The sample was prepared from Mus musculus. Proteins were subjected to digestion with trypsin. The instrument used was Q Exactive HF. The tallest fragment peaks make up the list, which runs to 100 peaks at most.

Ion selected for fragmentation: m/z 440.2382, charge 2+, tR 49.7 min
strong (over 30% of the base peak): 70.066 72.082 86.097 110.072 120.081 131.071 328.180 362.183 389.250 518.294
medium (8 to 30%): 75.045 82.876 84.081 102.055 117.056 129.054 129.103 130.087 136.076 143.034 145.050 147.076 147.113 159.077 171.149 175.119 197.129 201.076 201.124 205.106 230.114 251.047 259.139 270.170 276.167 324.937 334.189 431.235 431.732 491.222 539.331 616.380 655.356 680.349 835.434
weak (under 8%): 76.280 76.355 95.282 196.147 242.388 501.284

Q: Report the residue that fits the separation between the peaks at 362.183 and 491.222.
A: The residue matching the gap of 129.039 is glutamate (E), residue mass 129.043.

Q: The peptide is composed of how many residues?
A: 7 amino acid residues.

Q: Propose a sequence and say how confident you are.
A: (pyro)-QLHEITR [confident, 99%]

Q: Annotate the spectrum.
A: immonium L/I = 86.097 | immonium E = 102.055 | immonium H = 110.072 | y(1) = 175.119 | a(2) = 197.129 | y(2)-NH3 = 259.139 | y(2) = 276.167 | y(5)²⁺ = 328.180 | a(3) = 334.189 | b(3) = 362.183 | y(3) = 389.250 | parent-H2O²⁺ = 431.235 | b(4) = 491.222 | y(4) = 518.294 | y(5) = 655.356